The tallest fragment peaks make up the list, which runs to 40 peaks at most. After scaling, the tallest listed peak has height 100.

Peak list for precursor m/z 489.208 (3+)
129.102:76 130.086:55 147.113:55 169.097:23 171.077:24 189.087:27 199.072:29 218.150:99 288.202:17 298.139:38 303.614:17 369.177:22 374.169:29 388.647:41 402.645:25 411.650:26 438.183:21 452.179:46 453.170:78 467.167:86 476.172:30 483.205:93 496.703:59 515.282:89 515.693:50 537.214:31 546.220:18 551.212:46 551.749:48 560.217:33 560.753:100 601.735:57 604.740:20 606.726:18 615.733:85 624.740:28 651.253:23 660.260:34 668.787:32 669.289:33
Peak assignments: y1 +K (147.113), y2 +A (218.150), y5 +PAE (515.282), y13++ (668.787), y1-H2O (129.102), y1-NH3 (130.086), b2-H2O (199.072), a2 (189.087), parent-H2O+++ (483.205), int AEP (298.139), int AAEP (369.177), y13++ 13C (669.289)
Rank 1: ESEPQAAAEPAEAK with a calcium ion in place of two protons (+37.947 Da) (unlocalised)
Match confidence: tentative

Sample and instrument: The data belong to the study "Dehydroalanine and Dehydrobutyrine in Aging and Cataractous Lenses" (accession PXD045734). Sample: Homo sapiens. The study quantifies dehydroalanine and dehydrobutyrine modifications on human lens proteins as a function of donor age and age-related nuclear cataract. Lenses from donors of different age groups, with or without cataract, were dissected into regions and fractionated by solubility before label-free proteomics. Sample details: material: lens fiber cells; extract: urea-insoluble fraction. Digestion: trypsin. Fragmentation was carried out by HCD, with Q Exactive as the instrument.